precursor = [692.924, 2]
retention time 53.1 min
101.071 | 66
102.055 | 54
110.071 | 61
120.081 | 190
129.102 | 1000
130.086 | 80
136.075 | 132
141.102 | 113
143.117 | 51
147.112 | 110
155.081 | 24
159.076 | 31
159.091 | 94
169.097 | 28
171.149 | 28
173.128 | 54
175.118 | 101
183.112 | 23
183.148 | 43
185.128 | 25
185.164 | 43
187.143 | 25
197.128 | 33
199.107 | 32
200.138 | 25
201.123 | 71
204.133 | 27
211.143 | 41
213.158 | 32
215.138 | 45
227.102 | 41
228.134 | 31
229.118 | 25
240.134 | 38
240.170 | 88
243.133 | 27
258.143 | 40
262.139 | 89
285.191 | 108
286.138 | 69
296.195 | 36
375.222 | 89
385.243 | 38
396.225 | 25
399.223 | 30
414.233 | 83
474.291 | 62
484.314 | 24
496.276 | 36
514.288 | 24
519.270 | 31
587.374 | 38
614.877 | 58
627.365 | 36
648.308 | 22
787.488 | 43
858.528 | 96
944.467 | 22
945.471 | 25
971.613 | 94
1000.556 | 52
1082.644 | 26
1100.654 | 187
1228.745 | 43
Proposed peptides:
  [Carbamidomethyl]-VKEIASLLVLDK [fairly confident]
Modifications: carbamidomethylation on the N-terminus
Chemical formula: C63H113N15O19
Calculated monoisotopic mass: 1383.8337 Da
Explained intensity: 62%
Cleavages seen: 10 of 11
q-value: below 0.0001
Peak identities: 102.055 is imm(E) | 129.102 is a1 | 130.086 is y1-17 | 147.112 is y1 | 159.076 is internal-AS | 173.128 is internal-SL-28 | 183.112 is internal-SL-18 | 185.128 is internal-IA | 185.164 is internal-LV-28 | 201.123 is internal-SL | 213.158 is internal-LV | 215.138 is internal-EI-28 | 229.118 is internal-LD | 240.134 is internal-KE-18 | 243.133 is internal-EI | 258.143 is internal-KE | 262.139 is y2 | 285.191 is b2 | 375.222 is y3 | 385.243 is y7-18^2+ | 396.225 is b3-18 | 414.233 is b3 | 474.291 is y4 | 587.374 is y5 | 614.877 is y11^2+ | 787.488 is y7 | 858.528 is y8 | 971.613 is y9 | 1082.644 is y10-18 | 1100.654 is y10 | 1228.745 is y11

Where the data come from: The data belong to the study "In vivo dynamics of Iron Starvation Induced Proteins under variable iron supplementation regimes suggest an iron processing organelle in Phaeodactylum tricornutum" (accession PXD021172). Taxonomy: Phaeodactylum tricornutum. Sample conditions: material: cells. Protease for the digest: trypsin. Acquired on Q Exactive Plus.